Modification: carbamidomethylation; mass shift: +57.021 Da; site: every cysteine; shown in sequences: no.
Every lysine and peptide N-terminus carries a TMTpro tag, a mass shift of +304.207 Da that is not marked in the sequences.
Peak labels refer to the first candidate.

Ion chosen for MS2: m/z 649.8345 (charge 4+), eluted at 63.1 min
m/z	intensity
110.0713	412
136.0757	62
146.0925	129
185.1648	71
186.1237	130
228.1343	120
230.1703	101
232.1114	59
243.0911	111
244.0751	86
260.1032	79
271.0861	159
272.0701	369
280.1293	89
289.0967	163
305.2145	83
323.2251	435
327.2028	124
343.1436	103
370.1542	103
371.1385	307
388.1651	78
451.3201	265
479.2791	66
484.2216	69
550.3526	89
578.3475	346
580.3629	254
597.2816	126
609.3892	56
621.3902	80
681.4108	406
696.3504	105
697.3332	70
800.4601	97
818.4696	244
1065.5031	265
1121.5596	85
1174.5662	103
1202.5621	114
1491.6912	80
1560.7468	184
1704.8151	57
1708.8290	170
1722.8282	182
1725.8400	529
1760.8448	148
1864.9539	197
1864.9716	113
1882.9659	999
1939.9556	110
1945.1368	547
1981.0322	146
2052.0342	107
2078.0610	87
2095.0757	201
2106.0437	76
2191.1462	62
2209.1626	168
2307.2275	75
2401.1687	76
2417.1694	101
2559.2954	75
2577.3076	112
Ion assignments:
m/z 110.07: imm. H
m/z 305.21: cleaved tag
m/z 451.32: y1
m/z 580.36: y2
m/z 681.41: y3
m/z 800.46: y4-H2O
m/z 818.47: y4
m/z 1121.56: y7
m/z 1560.75: y11-H2O
m/z 1760.84: b13-H2O
Peptide candidates:
  QCVINVPSLCGMDHTEK (fairly high)
Modifications: only the fixed ones; Calculated monoisotopic mass: 2595.3104 Da; Precursor mass error: -0.6 ppm; Explained intensity: 20%; Backbone bonds with an ion: 5 of 16; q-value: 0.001; Source protein: Protein kinase C alpha type (Prkca, P05696)

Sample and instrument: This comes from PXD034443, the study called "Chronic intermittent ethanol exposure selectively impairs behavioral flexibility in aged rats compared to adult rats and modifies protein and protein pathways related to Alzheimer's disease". Sampled organism(s): Rattus norvegicus. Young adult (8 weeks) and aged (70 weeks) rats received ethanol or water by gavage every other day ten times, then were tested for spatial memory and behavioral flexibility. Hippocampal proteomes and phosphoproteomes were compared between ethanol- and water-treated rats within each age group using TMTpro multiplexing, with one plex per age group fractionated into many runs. Sample details: material: hippocampus; time: young adult (8 weeks old at start); tmt mix: ethanol gavage and water gavage rats; fraction: 6. Digestion protease: trypsin. Mass spectrometer used: Q Exactive HF.